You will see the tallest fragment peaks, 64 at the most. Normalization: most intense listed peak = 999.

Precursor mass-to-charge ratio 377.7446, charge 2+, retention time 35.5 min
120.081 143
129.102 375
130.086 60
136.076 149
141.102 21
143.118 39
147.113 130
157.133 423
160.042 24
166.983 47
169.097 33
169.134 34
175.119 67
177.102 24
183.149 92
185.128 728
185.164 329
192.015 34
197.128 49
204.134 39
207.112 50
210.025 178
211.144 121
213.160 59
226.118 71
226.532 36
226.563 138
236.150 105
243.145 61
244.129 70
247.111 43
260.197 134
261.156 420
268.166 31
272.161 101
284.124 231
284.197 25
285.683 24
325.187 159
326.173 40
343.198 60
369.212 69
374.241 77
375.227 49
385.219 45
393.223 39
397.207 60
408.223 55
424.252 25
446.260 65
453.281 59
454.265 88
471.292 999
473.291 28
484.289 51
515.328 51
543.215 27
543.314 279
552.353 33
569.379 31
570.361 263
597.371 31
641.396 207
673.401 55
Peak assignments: 147.113 -> y1 +K; 261.156 -> y2 +N; 374.241 -> y3 +L; 471.292 -> y4 +P; 236.150 -> y4²⁺; 570.361 -> y5 +V; 285.683 -> y5²⁺; 641.396 -> y6 +A; 185.128 -> b2 +IA; 284.197 -> b3 +V; 129.102 -> y1-H2O; 130.086 -> y1-NH3; 243.145 -> y2-H2O; 244.129 -> y2-NH3; 453.281 -> y4-H2O; 454.265 -> y4-NH3; 157.133 -> a2; 169.134 -> internal VP-CO; 183.149 -> internal PL-CO; 197.128 -> internal VP; 211.144 -> internal PL; 268.166 -> internal AVP; 325.187 -> internal PLN
Top hit: IAVPLNK
Estimated probability: 99%
Molecular formula: C35H63N9O9 | Precursor mass error: -0.3 ppm | Explained intensity: 60% | Backbone bonds with an ion: 6 of 6 | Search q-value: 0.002 | Species: Fervidobacterium changbaicum | Precursor neutral mass: 753.475 Da | Peptide ends: one end was not made by the enzyme

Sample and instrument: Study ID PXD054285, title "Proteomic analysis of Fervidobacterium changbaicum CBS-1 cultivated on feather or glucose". The sample was prepared from Fervidobacterium changbaicum. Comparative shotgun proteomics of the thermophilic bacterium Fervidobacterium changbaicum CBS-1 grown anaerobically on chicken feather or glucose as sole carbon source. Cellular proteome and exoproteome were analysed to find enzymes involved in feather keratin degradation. Bead-beating protein extraction, short SDS-PAGE migration, single band excision, cysteine alkylation, trypsin digestion; Exploris 480 data-dependent acquisition, label-free spectral counting. Recorded for this sample: strain: CBS-1; genome: CP026721. Enzymatic digestion was performed using trypsin. MS used: Orbitrap Exploris 480.